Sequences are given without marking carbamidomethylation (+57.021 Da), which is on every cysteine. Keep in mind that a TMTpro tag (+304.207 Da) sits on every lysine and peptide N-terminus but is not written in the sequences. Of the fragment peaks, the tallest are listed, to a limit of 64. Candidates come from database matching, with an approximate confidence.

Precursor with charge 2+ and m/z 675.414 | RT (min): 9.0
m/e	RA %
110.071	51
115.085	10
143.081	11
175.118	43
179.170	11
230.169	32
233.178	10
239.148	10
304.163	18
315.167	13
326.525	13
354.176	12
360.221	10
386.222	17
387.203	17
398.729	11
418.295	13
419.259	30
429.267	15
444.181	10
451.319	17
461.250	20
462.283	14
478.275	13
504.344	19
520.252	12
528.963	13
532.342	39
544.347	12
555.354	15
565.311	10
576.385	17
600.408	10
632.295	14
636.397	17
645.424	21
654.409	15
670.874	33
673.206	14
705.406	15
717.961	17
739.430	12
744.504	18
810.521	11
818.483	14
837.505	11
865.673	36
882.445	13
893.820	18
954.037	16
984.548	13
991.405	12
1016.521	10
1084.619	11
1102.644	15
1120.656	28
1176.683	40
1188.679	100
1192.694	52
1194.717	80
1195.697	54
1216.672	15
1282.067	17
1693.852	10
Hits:
1) NIIVQFGVR (confident)
Mods: only the fixed ones; Formula: C56[13C]7H105N15[15N]2O15; Monoisotopic mass: 1348.8152 Da; Bond coverage: 6 of 8; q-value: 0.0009; Source protein: CCR4-NOT transcription complex subunit 1 (CNOT1, A5YKK6); Residues: 275-283; Taxon: Homo sapiens; Observed mass: 1348.813 Da; Residues whose order the peaks leave open: F6-V8
Labelled peaks:
y1	175.118
y4	478.275
y6	705.406
y7	818.483
b1	419.259
b2	532.342
b3	645.424
b4	744.504
y4-NH3	461.250
a2	504.344

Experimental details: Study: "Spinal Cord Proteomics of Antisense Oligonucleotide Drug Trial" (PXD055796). The sample analysed here came from Homo sapiens. Experimental condition: run type: fraction series; material: spinal cord tissue; extract: high-pH reversed-phase peptide fraction; fraction: 24. Digestion enzyme: trypsin. Instrument = Orbitrap Astral; fragmentation = HCD.